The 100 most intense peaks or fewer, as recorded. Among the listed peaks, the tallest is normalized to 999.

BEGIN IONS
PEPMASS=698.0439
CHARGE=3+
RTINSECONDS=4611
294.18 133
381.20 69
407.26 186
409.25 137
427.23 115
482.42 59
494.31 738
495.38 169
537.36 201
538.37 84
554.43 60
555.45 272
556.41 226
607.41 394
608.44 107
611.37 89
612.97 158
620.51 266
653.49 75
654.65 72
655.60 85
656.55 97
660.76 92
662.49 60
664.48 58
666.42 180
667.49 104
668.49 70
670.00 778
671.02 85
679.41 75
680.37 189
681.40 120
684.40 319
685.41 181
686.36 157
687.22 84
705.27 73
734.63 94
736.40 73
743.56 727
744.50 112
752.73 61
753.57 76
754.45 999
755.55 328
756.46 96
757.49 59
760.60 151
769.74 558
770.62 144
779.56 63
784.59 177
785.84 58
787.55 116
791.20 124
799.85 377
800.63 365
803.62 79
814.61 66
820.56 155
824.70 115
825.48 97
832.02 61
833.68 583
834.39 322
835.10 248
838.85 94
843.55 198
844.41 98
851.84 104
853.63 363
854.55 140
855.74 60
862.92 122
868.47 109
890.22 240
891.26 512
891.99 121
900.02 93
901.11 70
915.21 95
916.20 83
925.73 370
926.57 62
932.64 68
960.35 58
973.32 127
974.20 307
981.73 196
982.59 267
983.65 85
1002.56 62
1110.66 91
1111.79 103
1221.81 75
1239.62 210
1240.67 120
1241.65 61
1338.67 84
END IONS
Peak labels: 294.18: y2, 407.26: y3, 494.31: y4, 607.41: y5, 754.45: y6, 853.63: y7, 982.59: y8, 612.97: y10++, 656.55: y11++, 769.74: y13++, 833.68: y14++, 890.22: y15++, 925.73: y16++, 427.23: b4, 684.40: b6, 868.47: b8, 1110.66: b10, 1239.62: b11, 620.51: b11++, 1338.67: b12, 670.00: b12++, 743.56: b13++, 799.85: b14++, 843.55: b15++, 900.02: b16++, 736.40: y6-H2O, 409.25: b4-H2O, 537.36: b5-H2O, 482.42: b9-H2O++, 611.37: b11-H2O++, 734.63: b13-H2O++, 834.39: b15-H2O++, 891.26: b16-H2O++, 495.38: y4 isotope, 538.37: b5-H2O isotope, 608.44: y5 isotope, 685.41: b6 isotope, 755.55: y6 isotope, 854.55: y7 isotope, 983.65: y8 isotope, 1240.67: b11 isotope
Leading candidate: ELALQEPSLEEVFLSLFK
Probability: 99%
PTMs: none
Calculated mass: 2091.1140 Da
Mass error: -2.0 ppm
Share of listed intensity explained: 63%
Backbone bonds with an ion: 14 of 17
Neutral mass: 2091.110 Da

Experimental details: The sample: run type: fraction series; organism: Methanosaeta and Candidatus Velamenicoccus archaeovorus (enrichment culture); material: cells; medium: methanogenic medium with limonene as carbon source; fraction: gel slice 10. Digestion was done with trypsin. Setup: LTQ Orbitrap Velos, CID. MS2 resolution: low (0.5 m/z tolerance).